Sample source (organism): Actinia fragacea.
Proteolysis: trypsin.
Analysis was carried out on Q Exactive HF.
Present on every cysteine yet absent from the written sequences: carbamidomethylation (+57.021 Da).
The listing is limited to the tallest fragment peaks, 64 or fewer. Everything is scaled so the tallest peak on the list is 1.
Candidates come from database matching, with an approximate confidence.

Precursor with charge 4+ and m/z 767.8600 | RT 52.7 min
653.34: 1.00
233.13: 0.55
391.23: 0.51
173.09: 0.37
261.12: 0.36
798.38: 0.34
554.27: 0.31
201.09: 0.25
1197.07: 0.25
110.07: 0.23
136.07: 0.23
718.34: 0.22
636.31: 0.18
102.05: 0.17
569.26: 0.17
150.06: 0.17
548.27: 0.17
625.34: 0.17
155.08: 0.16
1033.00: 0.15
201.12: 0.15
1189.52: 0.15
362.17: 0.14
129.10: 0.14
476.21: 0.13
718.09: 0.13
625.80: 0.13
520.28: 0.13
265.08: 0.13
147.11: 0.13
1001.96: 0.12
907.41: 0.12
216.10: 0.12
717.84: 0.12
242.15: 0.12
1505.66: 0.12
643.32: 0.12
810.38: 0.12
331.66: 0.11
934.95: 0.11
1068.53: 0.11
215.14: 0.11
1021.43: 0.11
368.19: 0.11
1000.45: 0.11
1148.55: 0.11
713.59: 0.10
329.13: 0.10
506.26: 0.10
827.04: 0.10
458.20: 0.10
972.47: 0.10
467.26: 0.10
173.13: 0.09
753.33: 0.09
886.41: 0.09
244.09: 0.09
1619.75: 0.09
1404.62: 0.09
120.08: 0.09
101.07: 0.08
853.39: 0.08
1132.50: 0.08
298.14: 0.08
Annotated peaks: 147.11 -> y1; 391.23 -> y3; 506.26 -> y4; 643.32 -> y5; 972.47 -> y8; 1132.50 -> y9; 1189.52 -> y10; 1404.62 -> y13; 1505.66 -> y14; 753.33 -> y14(2+); 934.95 -> y17(2+); 1033.00 -> y19(2+); 1068.53 -> y20(2+); 1148.55 -> y21(2+); 1197.07 -> y22(2+); 798.38 -> y22(3+); 717.84 -> y26(4+); 201.09 -> b2; 298.14 -> b3; 129.10 -> y1-H2O; 173.09 -> a2; 216.10 -> internal-GSA; 329.13 -> internal-PCA; 362.17 -> internal-PYT; 476.21 -> internal-PYTN; 102.05 -> imm(E); 110.07 -> imm(H); 120.08 -> imm(F); 136.07 -> imm(Y); 718.09 -> y26(4+)+i; 718.34 -> y26(4+)+2i
Sequence: AEPYTNPCAPVHIITGSAGCSEIHDPFK
Reliability: 99%
Modifications: only the fixed ones
Molecular formula: C134H202N36O43S2
Protein: Purple acid phosphatase (LOC116294917, A0A6P8HSQ0)
Observed mass: 3067.411 Da
Order taken from the database: A1-E2, Y4-N6, P10-V11, H12-I14, G16-A18, S21-I23, P26-F27